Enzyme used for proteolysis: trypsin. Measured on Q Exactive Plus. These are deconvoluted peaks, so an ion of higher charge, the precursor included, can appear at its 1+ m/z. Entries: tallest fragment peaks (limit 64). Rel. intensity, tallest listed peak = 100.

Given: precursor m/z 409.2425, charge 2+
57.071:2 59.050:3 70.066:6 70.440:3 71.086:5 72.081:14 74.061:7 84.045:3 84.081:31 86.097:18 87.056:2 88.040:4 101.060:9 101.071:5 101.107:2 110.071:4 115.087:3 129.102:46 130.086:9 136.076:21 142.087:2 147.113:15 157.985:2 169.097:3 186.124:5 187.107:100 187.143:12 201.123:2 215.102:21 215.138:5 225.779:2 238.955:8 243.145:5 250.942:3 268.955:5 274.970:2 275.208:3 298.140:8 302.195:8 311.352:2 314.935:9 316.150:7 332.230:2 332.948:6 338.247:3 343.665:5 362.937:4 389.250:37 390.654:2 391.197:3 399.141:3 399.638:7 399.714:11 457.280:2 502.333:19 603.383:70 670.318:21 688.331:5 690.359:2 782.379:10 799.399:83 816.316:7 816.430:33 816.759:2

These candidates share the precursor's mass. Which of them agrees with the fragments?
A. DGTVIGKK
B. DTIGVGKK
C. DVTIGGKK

C
Tally of matched b and y ions: 3 for A, 3 for B and 9 for C.

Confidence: almost certain
Marked peaks: a2 (187.107), y6 (603.383), y1-H2O (129.102), y4 (389.250), imm(K-NH3) (84.081), b2 (215.102), y5 (502.333), imm(L/I) (86.097), y1 (147.113), imm(V) (72.081), int. TI-CO (187.143), y1-NH3 (130.086), b3-H2O (298.140), y6(2+) (302.195), b3 (316.150), imm(T) (74.061), int. GK (186.124), int. TI (215.138), int. GGK (243.145), a1 (88.040), y2 (275.208), y3 (332.230), imm(K) (101.107), int. VT (201.123)